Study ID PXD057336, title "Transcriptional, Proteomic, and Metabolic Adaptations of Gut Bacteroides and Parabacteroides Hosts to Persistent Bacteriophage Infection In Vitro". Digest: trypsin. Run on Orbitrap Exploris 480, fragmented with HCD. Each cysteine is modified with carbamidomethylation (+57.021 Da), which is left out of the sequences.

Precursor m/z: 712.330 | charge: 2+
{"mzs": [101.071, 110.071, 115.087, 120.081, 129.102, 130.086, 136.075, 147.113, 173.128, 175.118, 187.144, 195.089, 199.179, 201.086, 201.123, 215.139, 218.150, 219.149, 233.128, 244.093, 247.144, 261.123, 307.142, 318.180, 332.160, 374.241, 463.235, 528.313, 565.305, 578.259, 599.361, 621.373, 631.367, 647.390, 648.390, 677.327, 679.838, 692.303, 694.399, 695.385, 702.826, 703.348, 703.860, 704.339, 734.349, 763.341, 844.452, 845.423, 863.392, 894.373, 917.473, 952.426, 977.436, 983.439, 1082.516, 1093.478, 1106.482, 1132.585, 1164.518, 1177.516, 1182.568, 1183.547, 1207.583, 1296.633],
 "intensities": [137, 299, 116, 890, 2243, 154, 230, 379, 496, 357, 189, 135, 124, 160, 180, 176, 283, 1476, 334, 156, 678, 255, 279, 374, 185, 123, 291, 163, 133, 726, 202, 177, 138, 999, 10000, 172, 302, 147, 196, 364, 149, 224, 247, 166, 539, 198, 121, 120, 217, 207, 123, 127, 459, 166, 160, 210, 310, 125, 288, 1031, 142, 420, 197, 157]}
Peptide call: FVAENEGVN[+0.9840]GVCK
Match confidence: 99%
PTMs: deamidation on N9 | Chemical formula: C60H94N16O22S | Calculated monoisotopic mass: 1422.6449 Da | Cleavages seen: 10 of 12 | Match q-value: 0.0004 | Stretches of unproven order: F1-V2, G10-V11
Interpreted peaks: 120.081 imm(F) | 129.102 y1-H2O | 130.086 y1-NH3 | 147.113 y1 | 219.149 a2 | 247.144 b2 | 307.142 y2 | 318.180 b3 | 463.235 y4 | 578.259 y5 | 677.327 y6 | 734.349 y7 | 863.392 y8 | 977.436 y9 | 1106.482 y10 | 1177.516 y11